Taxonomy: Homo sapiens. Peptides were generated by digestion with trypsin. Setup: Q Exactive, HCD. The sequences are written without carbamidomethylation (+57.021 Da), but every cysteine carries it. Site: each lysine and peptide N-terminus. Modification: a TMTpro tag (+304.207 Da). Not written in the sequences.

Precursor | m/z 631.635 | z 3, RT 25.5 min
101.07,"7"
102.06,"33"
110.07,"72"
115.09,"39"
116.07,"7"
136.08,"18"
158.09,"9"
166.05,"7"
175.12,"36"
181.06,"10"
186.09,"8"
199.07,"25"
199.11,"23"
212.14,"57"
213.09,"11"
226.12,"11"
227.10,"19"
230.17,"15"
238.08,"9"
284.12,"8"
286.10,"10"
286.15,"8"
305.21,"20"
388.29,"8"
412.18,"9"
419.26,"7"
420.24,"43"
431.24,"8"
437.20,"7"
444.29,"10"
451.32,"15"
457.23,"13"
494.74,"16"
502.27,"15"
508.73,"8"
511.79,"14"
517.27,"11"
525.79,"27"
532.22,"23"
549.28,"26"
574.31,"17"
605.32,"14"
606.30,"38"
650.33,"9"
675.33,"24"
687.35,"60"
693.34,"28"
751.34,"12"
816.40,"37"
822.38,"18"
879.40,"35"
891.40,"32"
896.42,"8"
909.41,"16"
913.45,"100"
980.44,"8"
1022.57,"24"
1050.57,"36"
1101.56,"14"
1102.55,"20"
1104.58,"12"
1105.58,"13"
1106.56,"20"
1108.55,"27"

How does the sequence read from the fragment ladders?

Charge 3+ and m/z 631.635 put the neutral mass of the precursor at 1891.883 Da.

y ladder (C-terminus first), start = water + proton (19.018):
y1 175.12: +156.10 = R
y3 431.24: +256.12 = a gap consistent with Q + Q
y4 502.27: +71.03 = A
y6 687.35: +185.08 = a gap that fits A + N, or G + Q (order open)
y7 816.40: +129.05 = E
y8 913.45: +97.05 = P
Between the last y ion and the whole peptide (MH+): 979.44 = a stretch that the mass alone does not identify

Series: b; read from: N-terminus; start: a proton (1.007):
b1 420.24: +419.23 = a gap consistent with D, after taking off the terminal +304.21
b2 549.28: +129.04 = E
b3 606.30: +57.02 = G
b4 693.34: +87.04 = S
b5 822.38: +129.04 = E
b6 909.41: +87.03 = S
b7 980.44: +71.03 = A

These steps get as far as (419.23 Da)EGSESAPE(185.08 Da)A(256.12 Da)R, leaving the gaps open.

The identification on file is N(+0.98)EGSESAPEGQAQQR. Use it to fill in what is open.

- (+304.21)-N(+0.98): calculated 419.234, observed 419.23
- GQ: calculated 185.080, observed 185.08
- QQ: calculated 256.117, observed 256.12
The whole peptide comes to 1891.883 Da, against 1891.883 measured.

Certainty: 0.99
What each peak is: 101.07 [imm(Q)] | 102.06 [imm(E)] | 158.09 [y1-NH3] | 175.12 [y1] | 284.12 [int(PEG)] | 286.15 [y2-NH3] | 305.21 [whole tag] | 412.18 [int(PEGQ)] | 420.24 [b1] | 431.24 [y3] | 457.23 [y8++] | 502.27 [y4] | 549.28 [b2] | 606.30 [b3] | 675.33 [b4-H2O] | 687.35 [y6] | 693.34 [b4] | 816.40 [y7] | 822.38 [b5] | 891.40 [b6-H2O] | 896.42 [y8-NH3] | 909.41 [b6] | 913.45 [y8] | 980.44 [b7]